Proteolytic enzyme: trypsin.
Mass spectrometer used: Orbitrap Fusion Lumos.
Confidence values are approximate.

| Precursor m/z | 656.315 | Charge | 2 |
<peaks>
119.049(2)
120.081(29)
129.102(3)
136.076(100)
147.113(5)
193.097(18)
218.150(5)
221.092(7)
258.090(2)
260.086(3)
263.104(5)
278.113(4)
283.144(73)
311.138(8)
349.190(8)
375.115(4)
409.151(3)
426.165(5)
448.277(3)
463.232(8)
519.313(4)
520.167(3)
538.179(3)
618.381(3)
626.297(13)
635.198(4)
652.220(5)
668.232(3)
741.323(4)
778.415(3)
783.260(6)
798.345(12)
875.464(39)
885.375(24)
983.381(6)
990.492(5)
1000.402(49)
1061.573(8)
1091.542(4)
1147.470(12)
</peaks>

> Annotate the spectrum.
147.113 (y1 +K); 448.277 (y4 +TSL); 519.313 (y5 +A); 618.381 (y6 +V); 778.415 (y7 +C(+57.02)); 875.464 (y8 +P); 990.492 (y9 +D); 1091.542 (y10 +T); 221.092 (b2 +GY); 129.102 (y1-H2O); 193.097 (a2); 136.076 (imm. Y)

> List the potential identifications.
GYTDPC(+57.02)VATSLK
Match probability: 99%

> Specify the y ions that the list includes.
y1, y4, y5, y6, y7, y8, y9 and y10.

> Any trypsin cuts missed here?
None present.

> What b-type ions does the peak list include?
b2.

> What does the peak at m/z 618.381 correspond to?
m/z 618.381 = y6; the last 6 residues (VATSLK), charge 1+.